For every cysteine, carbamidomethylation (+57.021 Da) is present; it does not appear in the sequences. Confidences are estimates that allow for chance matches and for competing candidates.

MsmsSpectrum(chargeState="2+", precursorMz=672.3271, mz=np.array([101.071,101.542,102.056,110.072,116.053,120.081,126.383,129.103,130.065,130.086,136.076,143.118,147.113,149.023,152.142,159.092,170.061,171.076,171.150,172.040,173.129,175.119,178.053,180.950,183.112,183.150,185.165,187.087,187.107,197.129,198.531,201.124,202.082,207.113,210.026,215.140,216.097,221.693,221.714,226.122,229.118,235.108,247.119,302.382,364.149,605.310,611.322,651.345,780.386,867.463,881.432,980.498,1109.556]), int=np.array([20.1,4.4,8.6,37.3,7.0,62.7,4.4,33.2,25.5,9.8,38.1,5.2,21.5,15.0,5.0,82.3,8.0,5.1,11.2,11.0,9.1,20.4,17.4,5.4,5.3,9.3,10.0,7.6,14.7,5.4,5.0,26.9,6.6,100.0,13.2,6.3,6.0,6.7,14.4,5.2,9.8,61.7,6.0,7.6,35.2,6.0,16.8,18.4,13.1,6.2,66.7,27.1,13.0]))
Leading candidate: SFEVTEFEVTR, probability 99%
Formula: C60H90N14O21
Calculated monoisotopic mass: 1342.6405 Da
Precursor mass error: -0.6 ppm
Bond coverage: 6 of 10
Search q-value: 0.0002
Neutral mass: 1342.640 Da
Matched peaks:
| m/z | ion |
|---|---|
| 102.056 | E immonium |
| 120.081 | F immonium |
| 173.129 | int(VT-CO) |
| 175.119 | y1 |
| 183.112 | int(VT-H2O) |
| 201.124 | int(VT) |
| 207.113 | a2 |
| 229.118 | int(EV) |
| 235.108 | b2 |
| 364.149 | b3 |
| 651.345 | y5 |
| 780.386 | y6 |
| 881.432 | y7 |
| 980.498 | y8 |
| 1109.556 | y9 |

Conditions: Digestion protease: trypsin. The peptides were measured on Orbitrap Fusion. Fragments with a clear isotope pattern were recalculated as singly charged ions.